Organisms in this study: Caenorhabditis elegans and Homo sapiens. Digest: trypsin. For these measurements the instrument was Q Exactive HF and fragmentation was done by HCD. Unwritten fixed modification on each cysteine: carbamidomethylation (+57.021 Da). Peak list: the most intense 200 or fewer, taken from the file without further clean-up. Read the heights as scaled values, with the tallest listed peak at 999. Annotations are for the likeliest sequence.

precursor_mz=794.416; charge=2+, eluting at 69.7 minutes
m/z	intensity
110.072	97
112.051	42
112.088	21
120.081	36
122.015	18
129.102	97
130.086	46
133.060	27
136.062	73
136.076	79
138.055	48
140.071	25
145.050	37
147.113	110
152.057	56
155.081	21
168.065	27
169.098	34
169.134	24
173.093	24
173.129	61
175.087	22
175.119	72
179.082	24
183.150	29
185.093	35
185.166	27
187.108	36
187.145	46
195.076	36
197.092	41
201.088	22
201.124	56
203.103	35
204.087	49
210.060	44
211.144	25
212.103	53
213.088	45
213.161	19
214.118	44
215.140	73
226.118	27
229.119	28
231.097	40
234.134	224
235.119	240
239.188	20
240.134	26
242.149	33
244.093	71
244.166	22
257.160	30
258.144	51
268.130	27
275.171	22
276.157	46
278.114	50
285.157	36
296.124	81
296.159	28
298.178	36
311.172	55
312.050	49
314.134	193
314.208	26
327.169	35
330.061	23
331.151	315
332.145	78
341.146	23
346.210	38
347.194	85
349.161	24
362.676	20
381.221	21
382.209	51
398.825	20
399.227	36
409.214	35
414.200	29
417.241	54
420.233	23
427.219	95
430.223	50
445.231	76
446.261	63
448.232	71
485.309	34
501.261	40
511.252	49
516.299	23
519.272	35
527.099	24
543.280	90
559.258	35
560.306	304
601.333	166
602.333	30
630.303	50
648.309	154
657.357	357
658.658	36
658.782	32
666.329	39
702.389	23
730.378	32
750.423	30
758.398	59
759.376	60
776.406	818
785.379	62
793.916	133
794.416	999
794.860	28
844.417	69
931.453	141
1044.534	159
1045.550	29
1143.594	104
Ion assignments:
y1 +K: 147.113
y2 +Q: 275.171
y3 +A: 346.210
y4 +A: 417.241
y6 +PS: 601.333
y7 +E: 730.378
y8 +N: 844.417
y9 +S: 931.453
y10 +L: 1044.534
y11 +V: 1143.594
b2 +ET: 231.097
b3 +T: 332.145
b4 +I: 445.231
y1-18: 129.102
y1-17: 130.086
y2-18: 257.160
y2-17: 258.144
y8-17(2+): 414.200
b2-18: 213.088
b3-18: 314.134
b4-18: 427.219
a2: 203.103
p(2+): 794.416
internal-TIV: 314.208
internal-PSAA: 327.169
internal-NEP: 341.146
y6 13C: 602.333
Interpretation: ETTIVLSNEPSAAQK (prob. 99%)
Modifications: none
Formula: C67H114N18O26
Intensity explained: 32%
Bonds covered: 12 of 14
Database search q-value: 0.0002
Organism: Caenorhabditis elegans
Precursor neutral mass: 1586.817 Da
Order taken from the database: E1-T2, P10-S11